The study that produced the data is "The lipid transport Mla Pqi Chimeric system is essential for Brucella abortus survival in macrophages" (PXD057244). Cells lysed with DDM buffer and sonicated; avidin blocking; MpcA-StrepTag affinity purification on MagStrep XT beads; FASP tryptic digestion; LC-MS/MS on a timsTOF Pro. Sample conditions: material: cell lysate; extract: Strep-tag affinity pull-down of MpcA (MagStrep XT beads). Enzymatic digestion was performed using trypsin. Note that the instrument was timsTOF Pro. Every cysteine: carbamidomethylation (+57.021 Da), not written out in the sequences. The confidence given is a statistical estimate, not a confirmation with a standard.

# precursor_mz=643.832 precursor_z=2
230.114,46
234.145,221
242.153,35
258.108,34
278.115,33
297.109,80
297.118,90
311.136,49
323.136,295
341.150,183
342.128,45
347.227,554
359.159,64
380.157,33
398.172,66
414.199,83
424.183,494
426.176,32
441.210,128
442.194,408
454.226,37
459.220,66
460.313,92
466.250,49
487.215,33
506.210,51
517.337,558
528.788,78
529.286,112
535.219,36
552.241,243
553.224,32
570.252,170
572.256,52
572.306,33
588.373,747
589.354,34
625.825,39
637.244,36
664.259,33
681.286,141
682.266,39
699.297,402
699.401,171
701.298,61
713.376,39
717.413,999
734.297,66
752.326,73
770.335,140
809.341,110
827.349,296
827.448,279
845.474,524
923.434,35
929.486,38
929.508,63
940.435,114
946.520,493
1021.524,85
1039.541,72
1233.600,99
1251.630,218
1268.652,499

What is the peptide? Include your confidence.
(pyro)-QTQTQEAGIISK [confident]

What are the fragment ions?
234.145 [y(2) +SK], 347.227 [y(3) +I], 460.313 [y(4) +I], 517.337 [y(5) +G], 588.373 [y(6) +A], 717.413 [y(7) +E], 845.474 [y(8) +Q], 946.520 [y(9) +T], 341.150 [b(3) +(pyro)-QTQ], 442.194 [b(4) +T], 570.252 [b(5) +Q], 699.297 [b(6) +E], 770.335 [b(7) +A], 827.349 [b(8) +G], 940.435 [b(9) +I], 699.401 [y(7)-H2O], 929.486 [y(9)-NH3], 528.788 [y(10)-H2O++], 529.286 [y(10)-NH3++], 323.136 [b(3)-H2O], 424.183 [b(4)-H2O], 552.241 [b(5)-H2O], 553.224 [b(5)-NH3], 681.286 [b(6)-H2O], 682.266 [b(6)-NH3], 752.326 [b(7)-H2O], 809.341 [b(8)-H2O], 414.199 [a(4)], 230.114 [int TQ], 258.108 [int QE], 359.159 [int TQE], 459.220 [int TQTQ], 487.215 [int QTQE]

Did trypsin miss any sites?
No, none.

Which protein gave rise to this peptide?
Large ribosomal subunit protein uL24 (rplX, Q57CR9), residues 48 to 59.

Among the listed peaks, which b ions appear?
b3, b4, b5, b6, b7, b8 and b9.

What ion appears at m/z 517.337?
m/z 517.337 is labelled y(5), which refers to the last 5 residues (GIISK), charge 1+.